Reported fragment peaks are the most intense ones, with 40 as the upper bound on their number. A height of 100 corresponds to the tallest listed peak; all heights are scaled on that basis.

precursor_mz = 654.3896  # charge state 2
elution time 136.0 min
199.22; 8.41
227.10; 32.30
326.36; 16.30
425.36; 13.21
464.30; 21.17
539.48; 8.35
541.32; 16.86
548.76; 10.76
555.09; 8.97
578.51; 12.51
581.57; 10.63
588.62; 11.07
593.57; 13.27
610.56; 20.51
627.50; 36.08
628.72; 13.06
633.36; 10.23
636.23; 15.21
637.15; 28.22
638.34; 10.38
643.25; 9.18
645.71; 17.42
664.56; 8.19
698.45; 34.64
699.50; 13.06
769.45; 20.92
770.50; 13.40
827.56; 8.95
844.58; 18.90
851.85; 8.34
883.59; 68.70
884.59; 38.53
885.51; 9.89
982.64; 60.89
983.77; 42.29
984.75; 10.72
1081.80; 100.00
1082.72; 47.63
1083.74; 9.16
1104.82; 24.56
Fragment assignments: {"464.30": "y4", "627.50": "y5", "698.45": "y6", "769.45": "y7", "883.59": "y8", "982.64": "y9", "1081.80": "y10", "541.32": "y10 2+", "227.10": "b2", "326.36": "b3", "425.36": "b4", "539.48": "b5", "610.56": "b6", "844.58": "b8", "1104.82": "b10", "593.57": "b6-NH3", "664.56": "b7-NH3", "827.56": "b8-NH3", "199.22": "a2", "645.71": "precursor-H2O 2+", "699.50": "y6 13C", "770.50": "y7 13C", "884.59": "y8 13C", "983.77": "y9 13C", "1082.72": "y10 13C"}
Top hit: ILVVNAAYFIGK
ID confidence: 0.99
Mods: none
Chemical formula: C64H102N14O15
Monoisotopic mass: 1306.7649 Da
Bond coverage: 8 of 11
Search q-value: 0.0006
Precursor neutral mass: 1306.765 Da
Order not fixed by the main ion series: F9-I10, G11-K12

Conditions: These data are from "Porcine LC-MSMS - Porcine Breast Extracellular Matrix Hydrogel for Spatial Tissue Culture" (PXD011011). The specimen is from Sus scrofa domesticus. Sample details: material: decellularized breast fatty tissue extracellular matrix. Proteins were cut into peptides with trypsin. Spectra were acquired on LTQ Orbitrap Elite. MS2 resolution: low (0.5 m/z tolerance).